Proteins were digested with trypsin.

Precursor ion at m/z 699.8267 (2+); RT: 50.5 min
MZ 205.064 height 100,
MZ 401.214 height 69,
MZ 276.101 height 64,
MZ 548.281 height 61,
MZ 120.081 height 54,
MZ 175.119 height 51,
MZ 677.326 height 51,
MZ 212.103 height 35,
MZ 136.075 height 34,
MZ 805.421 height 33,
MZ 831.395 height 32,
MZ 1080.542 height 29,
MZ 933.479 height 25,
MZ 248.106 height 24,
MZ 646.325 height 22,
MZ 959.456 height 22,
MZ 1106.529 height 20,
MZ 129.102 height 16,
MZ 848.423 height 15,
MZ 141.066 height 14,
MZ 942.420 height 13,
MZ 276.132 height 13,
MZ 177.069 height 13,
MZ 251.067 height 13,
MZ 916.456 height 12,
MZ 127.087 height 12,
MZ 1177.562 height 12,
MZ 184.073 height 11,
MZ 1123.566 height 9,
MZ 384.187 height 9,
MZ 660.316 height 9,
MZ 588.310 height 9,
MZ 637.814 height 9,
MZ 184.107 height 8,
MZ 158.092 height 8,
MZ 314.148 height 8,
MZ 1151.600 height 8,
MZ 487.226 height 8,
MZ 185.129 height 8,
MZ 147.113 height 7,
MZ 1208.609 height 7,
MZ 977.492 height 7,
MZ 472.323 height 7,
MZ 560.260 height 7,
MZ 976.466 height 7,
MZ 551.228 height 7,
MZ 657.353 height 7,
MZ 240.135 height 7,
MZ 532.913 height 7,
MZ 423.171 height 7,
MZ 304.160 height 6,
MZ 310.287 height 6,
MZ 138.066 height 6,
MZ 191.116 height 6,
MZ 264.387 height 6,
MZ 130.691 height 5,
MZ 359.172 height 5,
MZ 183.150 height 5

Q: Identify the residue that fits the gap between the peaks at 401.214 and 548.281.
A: That is a gap of 147.067, so it matches phenylalanine (F) (residue mass 147.068).

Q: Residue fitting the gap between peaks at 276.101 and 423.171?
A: Observed difference: 147.070. Matching residue: phenylalanine (F). Residue mass: 147.068.

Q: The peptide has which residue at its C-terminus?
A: Arginine (R).

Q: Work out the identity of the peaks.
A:
175.12	y1
304.16	y2
401.21	y3
548.28	y4
677.33	y5
848.42	y6
205.06	b2
276.10	b3
423.17	b4
551.23	b5
158.09	y1-NH3
384.19	y3-NH3
831.40	y6-NH3
959.46	y7-NH3
1106.53	y8-NH3
1177.56	y9-NH3
141.07	b2-CH4SO
212.10	b3-CH4SO
359.17	b4-CH4SO
487.23	b5-CH4SO
177.07	a2
248.11	a3
276.13	internal-FQ
120.08	immonium F

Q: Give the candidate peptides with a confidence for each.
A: M[Oxidation]GAFQK[Carbamyl]EFPER (prob. 90%)

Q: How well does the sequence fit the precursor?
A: theoretical_mz=699.8272; error=-0.7 ppm.

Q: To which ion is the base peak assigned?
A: The peak at m/z 205.064 is assigned to b2, which represents the first 2 residues (MG), charge 1+.